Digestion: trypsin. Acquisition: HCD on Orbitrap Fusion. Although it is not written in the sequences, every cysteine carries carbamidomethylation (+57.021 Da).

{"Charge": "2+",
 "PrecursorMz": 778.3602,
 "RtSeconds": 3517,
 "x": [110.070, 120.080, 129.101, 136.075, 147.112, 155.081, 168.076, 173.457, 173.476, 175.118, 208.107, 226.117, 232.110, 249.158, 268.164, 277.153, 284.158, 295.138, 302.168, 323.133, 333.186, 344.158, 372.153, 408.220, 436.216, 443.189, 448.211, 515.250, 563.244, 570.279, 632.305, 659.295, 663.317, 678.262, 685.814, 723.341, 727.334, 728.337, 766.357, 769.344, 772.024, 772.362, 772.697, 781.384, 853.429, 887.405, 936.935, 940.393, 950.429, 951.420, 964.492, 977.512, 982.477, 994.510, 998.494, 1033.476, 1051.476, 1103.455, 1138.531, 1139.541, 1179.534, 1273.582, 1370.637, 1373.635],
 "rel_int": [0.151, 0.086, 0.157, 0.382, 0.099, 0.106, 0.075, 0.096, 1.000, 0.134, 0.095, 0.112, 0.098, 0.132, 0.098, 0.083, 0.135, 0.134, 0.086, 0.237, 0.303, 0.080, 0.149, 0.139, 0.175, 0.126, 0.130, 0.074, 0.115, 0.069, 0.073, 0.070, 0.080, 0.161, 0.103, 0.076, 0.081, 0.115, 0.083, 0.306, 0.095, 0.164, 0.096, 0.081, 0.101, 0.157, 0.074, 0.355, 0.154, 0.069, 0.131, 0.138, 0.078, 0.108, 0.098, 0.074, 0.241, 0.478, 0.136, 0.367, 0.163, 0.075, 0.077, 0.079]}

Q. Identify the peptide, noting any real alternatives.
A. QGPGLYYVDDDGTR - strong

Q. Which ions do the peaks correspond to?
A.
y1	175.118
y3	333.186
y4	448.211
y5	563.244
y6	678.262
y8	940.393
y9	1103.455
y11	1273.582
y12^2	685.814
b2-18	168.076
b4-17	323.133
b5-17	436.216
prec-18^2	769.344
internal PGL	268.164
Imm-Y	136.075